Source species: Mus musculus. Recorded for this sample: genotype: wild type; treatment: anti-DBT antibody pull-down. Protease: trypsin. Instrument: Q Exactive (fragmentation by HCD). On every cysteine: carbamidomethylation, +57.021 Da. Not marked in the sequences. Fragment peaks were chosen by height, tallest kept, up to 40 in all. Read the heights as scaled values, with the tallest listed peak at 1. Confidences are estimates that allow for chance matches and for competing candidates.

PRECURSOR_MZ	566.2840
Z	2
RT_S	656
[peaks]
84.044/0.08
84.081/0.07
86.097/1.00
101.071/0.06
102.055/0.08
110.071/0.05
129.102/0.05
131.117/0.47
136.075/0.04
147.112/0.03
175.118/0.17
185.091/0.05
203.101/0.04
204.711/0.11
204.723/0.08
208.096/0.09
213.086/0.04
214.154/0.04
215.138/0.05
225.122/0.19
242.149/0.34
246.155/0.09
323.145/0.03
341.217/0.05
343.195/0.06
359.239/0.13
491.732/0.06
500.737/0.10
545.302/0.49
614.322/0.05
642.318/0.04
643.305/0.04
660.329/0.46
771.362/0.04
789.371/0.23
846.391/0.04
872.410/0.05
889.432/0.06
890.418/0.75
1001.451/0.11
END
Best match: LQTEN[+0.9840]GELAR [confident]
Mods: deamidation on N5 | Formula: C46H78N14O19 | Calculated mass: 1130.5568 Da | Precursor error: -2.9 ppm | Matched intensity: 75% | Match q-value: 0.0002 | Taxon: Mus musculus | Residues whose order the peaks leave open: L1-Q2, G6-E7
Ion assignments: 175.118 = y1; 246.155 = y2; 359.239 = y3; 545.302 = y5; 660.329 = y6; 789.371 = y7; 890.418 = y8; 242.149 = b2; 343.195 = b3; 642.318 = y6-H2O; 643.305 = y6-NH3; 771.362 = y7-H2O; 872.410 = y8-H2O; 1001.451 = y9-NH3; 500.737 = y9-H2O²⁺; 225.122 = b2-NH3; 214.154 = a2; 84.044 = imm(E-H2O); 86.097 = imm(L/I); 101.071 = imm(Q); 102.055 = imm(E)